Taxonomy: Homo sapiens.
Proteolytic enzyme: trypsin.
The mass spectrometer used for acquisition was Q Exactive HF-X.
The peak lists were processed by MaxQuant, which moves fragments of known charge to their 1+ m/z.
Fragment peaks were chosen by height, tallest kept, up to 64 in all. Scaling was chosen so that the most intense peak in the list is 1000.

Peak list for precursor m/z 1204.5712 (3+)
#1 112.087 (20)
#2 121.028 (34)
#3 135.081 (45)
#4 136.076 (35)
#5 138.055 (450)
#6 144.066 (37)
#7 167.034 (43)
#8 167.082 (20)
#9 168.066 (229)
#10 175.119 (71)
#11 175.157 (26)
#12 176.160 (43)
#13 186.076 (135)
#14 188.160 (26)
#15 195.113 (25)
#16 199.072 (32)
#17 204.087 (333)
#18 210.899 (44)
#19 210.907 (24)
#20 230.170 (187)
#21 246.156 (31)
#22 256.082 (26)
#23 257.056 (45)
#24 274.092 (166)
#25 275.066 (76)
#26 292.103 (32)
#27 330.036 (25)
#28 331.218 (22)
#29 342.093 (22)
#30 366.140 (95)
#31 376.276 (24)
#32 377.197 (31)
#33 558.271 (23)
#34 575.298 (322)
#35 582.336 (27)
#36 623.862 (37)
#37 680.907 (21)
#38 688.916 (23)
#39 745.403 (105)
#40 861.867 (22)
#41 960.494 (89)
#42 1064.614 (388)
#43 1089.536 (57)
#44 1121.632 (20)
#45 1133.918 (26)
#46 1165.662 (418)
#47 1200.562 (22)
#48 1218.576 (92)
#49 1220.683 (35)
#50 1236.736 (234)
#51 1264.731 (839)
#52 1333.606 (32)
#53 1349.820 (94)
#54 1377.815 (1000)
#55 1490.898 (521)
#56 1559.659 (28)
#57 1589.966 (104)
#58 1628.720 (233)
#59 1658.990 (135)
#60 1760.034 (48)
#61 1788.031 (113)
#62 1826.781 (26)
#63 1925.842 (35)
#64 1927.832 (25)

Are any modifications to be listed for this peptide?
Yes, the peptide bears a TMT 6/10/11-plex tag on the N-terminus, a TMT 6/10/11-plex tag on K4, phosphorylation on S11 and phosphorylation on S14.

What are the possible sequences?
[+229.1629]-TFNK[+229.1629]DTVIIVS[+79.9663]EPS[+79.9663]EDEESQGLPTMAR
Estimated probability: 99%

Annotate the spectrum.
[(112.09, "immonium R-17"), (175.12, "y1"), (230.17, "whole tag"), (246.16, "y2"), (331.22, "b1"), (377.20, "y3"), (558.27, "y5-17"), (575.30, "y5"), (623.86, "b7-18(2+)"), (745.40, "y7"), (960.49, "y9"), (1064.61, "b5"), (1089.54, "y10"), (1165.66, "b6"), (1200.56, "y11-18"), (1218.58, "y11"), (1236.74, "a7"), (1264.73, "b7"), (1333.61, "y12"), (1349.82, "a8"), (1377.82, "b8"), (1490.90, "b9"), (1589.97, "b10"), (1628.72, "y15-98"), (1658.99, "b11-98"), (1788.03, "b12-98")]

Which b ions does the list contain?
b1, b5, b6, b7, b8, b9 and b10.

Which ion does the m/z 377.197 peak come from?
It is y3 at m/z 377.197: the last 3 residues (MAR), charge 1+.

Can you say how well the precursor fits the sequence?
Error in ppm: -0.1 (calculated m/z 1204.5713).

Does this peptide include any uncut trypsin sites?
Yes; the enzyme missed 1, after K4.